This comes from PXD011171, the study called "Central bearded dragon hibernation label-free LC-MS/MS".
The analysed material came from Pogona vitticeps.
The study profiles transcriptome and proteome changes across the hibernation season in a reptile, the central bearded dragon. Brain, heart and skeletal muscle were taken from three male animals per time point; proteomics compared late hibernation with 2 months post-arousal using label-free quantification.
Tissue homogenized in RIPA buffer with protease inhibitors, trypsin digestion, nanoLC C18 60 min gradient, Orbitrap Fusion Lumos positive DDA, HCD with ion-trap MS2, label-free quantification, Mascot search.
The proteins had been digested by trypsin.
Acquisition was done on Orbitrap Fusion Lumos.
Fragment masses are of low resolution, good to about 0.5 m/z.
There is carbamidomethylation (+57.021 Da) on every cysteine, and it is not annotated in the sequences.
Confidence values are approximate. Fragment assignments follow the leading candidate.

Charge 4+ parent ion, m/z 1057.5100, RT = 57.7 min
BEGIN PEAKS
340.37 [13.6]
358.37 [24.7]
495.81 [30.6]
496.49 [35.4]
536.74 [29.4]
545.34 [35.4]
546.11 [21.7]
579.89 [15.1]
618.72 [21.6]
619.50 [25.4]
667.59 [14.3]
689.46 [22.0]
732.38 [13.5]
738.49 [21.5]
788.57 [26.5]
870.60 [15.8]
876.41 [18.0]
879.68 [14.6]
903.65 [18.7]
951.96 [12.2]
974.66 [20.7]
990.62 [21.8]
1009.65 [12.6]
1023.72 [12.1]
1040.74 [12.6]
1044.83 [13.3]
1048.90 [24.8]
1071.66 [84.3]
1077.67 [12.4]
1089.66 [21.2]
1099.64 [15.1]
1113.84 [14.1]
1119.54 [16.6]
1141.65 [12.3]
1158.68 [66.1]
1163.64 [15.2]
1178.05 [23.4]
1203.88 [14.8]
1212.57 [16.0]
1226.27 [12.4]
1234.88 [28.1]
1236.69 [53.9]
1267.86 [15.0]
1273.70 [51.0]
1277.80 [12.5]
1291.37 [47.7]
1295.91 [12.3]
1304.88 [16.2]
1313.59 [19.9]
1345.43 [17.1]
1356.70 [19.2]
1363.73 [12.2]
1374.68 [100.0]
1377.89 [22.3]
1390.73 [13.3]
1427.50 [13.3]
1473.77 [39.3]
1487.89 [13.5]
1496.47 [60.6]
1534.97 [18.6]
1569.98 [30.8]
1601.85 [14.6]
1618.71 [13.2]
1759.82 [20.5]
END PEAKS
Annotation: y6 (689.46) | y7 (788.57) | y8 (903.65) | y9 (974.66) | y10 (1071.66) | y11 (1158.68) | y11(2+) (579.89) | y12 (1273.70) | y13 (1374.68) | y14 (1473.77) | y15 (1601.85) | y17 (1759.82) | y22(2+) (1203.88) | y23(2+) (1267.86) | y27(2+) (1496.47) | y28(2+) (1569.98) | b3 (358.37) | b7 (738.49) | b9 (990.62) | b9(2+) (495.81) | b10 (1089.66) | b10(2+) (545.34) | b11 (1236.69) | b19(2+) (1113.84) | b20(2+) (1178.05) | b21(2+) (1234.88) | b23(3+) (876.41) | b24(2+) (1377.89) | b25(2+) (1427.50) | b25(3+) (951.96) | y11-17 (1141.65) | y13-18 (1356.70) | b23-18(2+) (1304.88) | b12(2+) or b6 (667.59) | b23(2+) or b36(3+) (1313.59)
Candidate: HGYPVIAHDVFPEACKEFQELGTQVTDSPADVAEKADR [99%]
Formula: C185H280N50O62S; Calculated monoisotopic mass: 4226.0015 Da; Explained intensity: 67%; Protein match: 3-hydroxyisobutyrate dehydrogenase (HIBADH, A0A6J0SIQ6); Species: Pogona vitticeps; Observed mass: 4226.011 Da